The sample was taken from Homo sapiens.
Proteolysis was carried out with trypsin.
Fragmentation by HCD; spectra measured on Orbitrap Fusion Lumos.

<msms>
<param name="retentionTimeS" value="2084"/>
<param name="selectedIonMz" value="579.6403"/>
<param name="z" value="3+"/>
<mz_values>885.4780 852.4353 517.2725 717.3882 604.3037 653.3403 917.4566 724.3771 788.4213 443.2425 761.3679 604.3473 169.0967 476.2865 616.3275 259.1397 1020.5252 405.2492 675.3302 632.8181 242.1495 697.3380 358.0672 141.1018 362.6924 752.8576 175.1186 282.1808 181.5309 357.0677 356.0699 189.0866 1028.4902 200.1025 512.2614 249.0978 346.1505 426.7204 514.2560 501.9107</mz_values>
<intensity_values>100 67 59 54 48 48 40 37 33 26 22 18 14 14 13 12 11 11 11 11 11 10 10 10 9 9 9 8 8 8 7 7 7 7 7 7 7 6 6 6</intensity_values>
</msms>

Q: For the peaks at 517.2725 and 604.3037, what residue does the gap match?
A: The difference is 87.0312, which corresponds to serine (S), residue mass 87.0320.

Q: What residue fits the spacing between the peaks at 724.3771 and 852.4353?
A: The peaks are 128.0582 apart, matching glutamine (Q) with residue mass 128.0586.

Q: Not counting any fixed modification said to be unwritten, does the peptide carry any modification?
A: Yep: cyclisation to pyroglutamate on the N-terminus.

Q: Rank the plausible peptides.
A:
1. [Gln->pyro-Glu]-QHPPPLAQPALSPASSR | confident, 99%

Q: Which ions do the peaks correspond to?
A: [(141.1018, "int. PA-CO"), (169.0967, "int. PA"), (175.1186, "y1"), (200.1025, "int. AQ"), (249.0978, "b2"), (259.1397, "y5(2+)"), (282.1808, "int. PLA"), (346.1505, "b3"), (362.6924, "b7(2+)"), (405.2492, "int. PPPL"), (426.7204, "b8(2+)"), (443.2425, "y9(2+)"), (476.2865, "int. PPPLA"), (517.2725, "y5"), (604.3037, "y6"), (604.3473, "int. PPPLAQ"), (653.3403, "b6"), (717.3882, "y7"), (724.3771, "b7"), (788.4213, "y8"), (852.4353, "b8"), (885.4780, "y9"), (1020.5252, "b10")]

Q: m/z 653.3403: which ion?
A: m/z 653.3403 = b6; the first 6 residues (QHPPPL), charge 1+.